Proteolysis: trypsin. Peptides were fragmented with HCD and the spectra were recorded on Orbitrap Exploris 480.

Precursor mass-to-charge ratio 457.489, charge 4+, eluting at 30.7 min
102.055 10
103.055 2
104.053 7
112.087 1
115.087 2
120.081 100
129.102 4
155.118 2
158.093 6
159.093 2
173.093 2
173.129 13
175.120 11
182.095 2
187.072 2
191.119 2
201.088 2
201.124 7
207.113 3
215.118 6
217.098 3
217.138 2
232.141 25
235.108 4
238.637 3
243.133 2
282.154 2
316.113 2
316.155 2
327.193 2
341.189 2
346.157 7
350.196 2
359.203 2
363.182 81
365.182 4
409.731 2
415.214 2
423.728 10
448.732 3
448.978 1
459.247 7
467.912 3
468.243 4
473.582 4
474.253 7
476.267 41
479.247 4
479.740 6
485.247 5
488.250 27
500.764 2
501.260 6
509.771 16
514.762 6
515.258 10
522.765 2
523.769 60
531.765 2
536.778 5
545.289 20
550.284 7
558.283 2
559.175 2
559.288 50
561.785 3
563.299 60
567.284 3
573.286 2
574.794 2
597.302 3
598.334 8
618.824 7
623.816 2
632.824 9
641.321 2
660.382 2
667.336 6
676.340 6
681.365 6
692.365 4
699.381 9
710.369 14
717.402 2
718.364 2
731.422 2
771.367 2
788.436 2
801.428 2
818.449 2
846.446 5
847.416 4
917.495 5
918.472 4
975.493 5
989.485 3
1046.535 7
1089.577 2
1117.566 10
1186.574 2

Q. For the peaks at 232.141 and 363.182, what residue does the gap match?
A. Between the peaks lies a gap of 131.041, matching methionine (M), for which the residue mass is 131.040.

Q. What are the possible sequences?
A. KFRDLGEEAAFSLMGR
Est. probability: 0.99

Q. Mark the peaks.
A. 120.08 [imm F]; 363.18 [y(3)+]; 523.77 [b(9)++]; 563.30 [y(5)+]; 559.29 [b(10)++]; 476.27 [y(4)+]; 488.25 [b(8)++]; 232.14 [y(2)+]; 545.29 [y(5)-H2O+]; 710.37 [y(6)+]; 173.13 [internal SL-CO]; 175.12 [y(1)+]; 102.06 [imm E]; 515.26 [b(9)-NH3++]; 1117.57 [b(10)+]; 423.73 [b(7)++]; 632.82 [b(11)++]; 1046.54 [b(9)+]; 104.05 [imm M]; 201.12 [internal SL]; 346.16 [y(3)-NH3+]; 550.28 [b(10)-H2O++]; 514.76 [b(9)-H2O++]; 667.34 [b(12)-H2O++]; 215.12 [y(2)-NH3+]; 676.34 [b(12)++]; 158.09 [y(1)-NH3+]; 479.74 [b(8)-NH3++]; 846.45 [b(7)+]; 975.49 [b(8)+]; 235.11 [internal FS]; 479.25 [b(8)-H2O++]; 238.64 [y(4)++]; 207.11 [internal FS-CO]; 217.10 [internal FS-H2O]; 182.10 [y(3)++]; 415.21 [b(7)-NH3++]; 282.15 [y(5)++]; 660.38 [b(5)+]; 717.40 [b(6)+]; 187.07 [internal GE]; 173.09 [internal EA-CO]; 201.09 [internal EA]; 1089.58 [a(10)+]; 316.11 [internal GEE]; 623.82 [b(11)-H2O++]; 359.20 [b(6)++]; 112.09 [imm R-NH3]